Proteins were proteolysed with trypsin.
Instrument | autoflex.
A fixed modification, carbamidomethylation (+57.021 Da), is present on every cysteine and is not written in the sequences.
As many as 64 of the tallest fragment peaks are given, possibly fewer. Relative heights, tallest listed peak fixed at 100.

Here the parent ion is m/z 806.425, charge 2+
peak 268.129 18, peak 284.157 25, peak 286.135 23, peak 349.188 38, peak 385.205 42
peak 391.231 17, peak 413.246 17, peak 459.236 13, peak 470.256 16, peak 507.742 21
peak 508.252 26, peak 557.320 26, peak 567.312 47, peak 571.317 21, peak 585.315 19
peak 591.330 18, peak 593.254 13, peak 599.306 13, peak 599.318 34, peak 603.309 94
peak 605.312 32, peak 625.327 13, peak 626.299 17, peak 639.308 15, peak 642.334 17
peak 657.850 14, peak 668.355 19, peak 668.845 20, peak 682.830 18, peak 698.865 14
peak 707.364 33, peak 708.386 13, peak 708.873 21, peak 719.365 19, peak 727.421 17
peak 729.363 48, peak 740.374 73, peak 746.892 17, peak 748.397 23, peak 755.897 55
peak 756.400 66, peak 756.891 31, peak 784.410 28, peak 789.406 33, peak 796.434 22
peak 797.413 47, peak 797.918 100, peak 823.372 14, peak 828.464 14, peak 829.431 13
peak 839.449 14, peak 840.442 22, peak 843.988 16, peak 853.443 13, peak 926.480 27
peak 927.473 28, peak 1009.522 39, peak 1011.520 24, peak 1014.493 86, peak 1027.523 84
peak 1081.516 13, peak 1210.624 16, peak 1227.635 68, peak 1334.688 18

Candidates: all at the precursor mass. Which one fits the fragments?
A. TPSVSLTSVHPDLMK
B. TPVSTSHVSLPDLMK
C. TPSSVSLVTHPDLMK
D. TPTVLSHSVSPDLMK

Best fit: A
Ion matches (b and y): 14 for A, 9 for B, 8 for C and 7 for D.

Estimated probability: 0.99
Identified fragments: 268.13: b3-H2O+, 284.16: internal-PSV, 286.14: b3+, 385.21: b4+, 391.23: y3+, 567.31: b6-H2O+, 585.32: b6+, 603.31: y5+, 605.31: y11-H2O++, 668.36: b7-H2O+, 698.87: y13-NH3++, 707.36: y13++, 740.37: y6+, 746.89: y14-H2O++, 755.90: y14++, 756.40: y14++ 13C, 797.41: p-H2O++, 797.92: p-NH3++, 839.45: y7+, 926.48: y8+, 1009.52: b10+, 1027.52: y9+, 1210.62: y11-NH3+, 1227.64: y11+, 1334.69: b13+